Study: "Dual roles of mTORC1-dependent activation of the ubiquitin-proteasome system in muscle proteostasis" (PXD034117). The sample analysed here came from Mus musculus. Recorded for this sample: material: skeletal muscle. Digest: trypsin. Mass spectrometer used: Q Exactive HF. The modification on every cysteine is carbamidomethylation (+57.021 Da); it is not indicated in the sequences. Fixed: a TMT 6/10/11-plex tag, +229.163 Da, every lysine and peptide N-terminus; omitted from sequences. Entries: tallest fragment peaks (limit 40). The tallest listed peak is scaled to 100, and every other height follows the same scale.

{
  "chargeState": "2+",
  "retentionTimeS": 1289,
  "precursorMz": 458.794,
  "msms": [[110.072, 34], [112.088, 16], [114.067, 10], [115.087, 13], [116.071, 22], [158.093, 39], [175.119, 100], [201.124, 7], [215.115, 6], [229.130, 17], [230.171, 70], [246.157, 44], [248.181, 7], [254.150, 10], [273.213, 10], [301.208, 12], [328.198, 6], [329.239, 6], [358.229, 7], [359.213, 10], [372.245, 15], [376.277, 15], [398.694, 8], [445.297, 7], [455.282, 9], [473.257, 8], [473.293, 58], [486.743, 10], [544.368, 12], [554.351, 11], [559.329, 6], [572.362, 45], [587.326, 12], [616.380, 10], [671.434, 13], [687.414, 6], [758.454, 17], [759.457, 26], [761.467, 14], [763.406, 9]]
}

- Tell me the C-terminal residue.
  Residue: arginine (R).

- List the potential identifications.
  1. AATVVAR (confidence 99%)

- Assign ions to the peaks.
  112.09 is imm. R-NH3, 158.09 is y1-NH3, 175.12 is y1, 201.12 is TV internal, 229.13 is y2-NH3, 230.17 is whole tag, 246.16 is y2, 273.21 is a1, 301.21 is b1, 328.20 is y3-NH3, 372.25 is b2, 445.30 is a3, 455.28 is b3-H2O, 473.29 is b3, 544.37 is a4, 554.35 is b4-H2O, 572.36 is b4, 616.38 is y6, 671.43 is b5

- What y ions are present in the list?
  y1, y2 and y6.

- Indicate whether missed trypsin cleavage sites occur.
  Missed cleavages: none.

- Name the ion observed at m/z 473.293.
  The identity of the m/z 473.293 peak is b3: the first 3 residues (AAT), charge 1+.

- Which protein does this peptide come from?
  cAMP-dependent protein kinase type I-beta regulatory subunit (Prkar1b, P12849), residues 336 to 342 (not unique: other genes encoding it, 1).